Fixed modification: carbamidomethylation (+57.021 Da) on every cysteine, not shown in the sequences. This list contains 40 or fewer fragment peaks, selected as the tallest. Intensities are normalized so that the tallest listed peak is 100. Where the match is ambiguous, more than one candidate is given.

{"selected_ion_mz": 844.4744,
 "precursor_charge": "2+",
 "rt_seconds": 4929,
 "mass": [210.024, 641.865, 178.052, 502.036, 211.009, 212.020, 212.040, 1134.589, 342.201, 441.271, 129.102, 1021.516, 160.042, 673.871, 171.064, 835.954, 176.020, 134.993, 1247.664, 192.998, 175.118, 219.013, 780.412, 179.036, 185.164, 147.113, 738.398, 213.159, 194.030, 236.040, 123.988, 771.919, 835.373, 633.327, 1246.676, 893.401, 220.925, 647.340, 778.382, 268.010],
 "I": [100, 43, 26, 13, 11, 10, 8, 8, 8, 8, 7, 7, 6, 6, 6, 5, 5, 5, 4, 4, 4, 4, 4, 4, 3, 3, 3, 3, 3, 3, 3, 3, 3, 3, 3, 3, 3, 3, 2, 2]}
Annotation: y1 at 147.113, y5 at 647.340, y8 at 1021.516, y9 at 1134.589, y10 at 1247.664, y11++ at 673.871, y12++ at 738.398, b2 at 213.159, b3 at 342.201, b4 at 441.271, y1-H2O at 129.102, a2 at 185.164, p-NH3++ at 835.954
Top candidate: IVEVLLMKDRETNK (very high, 99%)
Mods: none
Chemical formula: C73H130N20O23S
Precursor mass error: +0.2 ppm
Intensity explained: 20%
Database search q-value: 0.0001
Order taken from the database: I1-V2, M7-D9, R10-N13

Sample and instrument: Species listed for the study: Homo sapiens and Mus musculus. The protease used was trypsin. Instrument of acquisition: Q Exactive.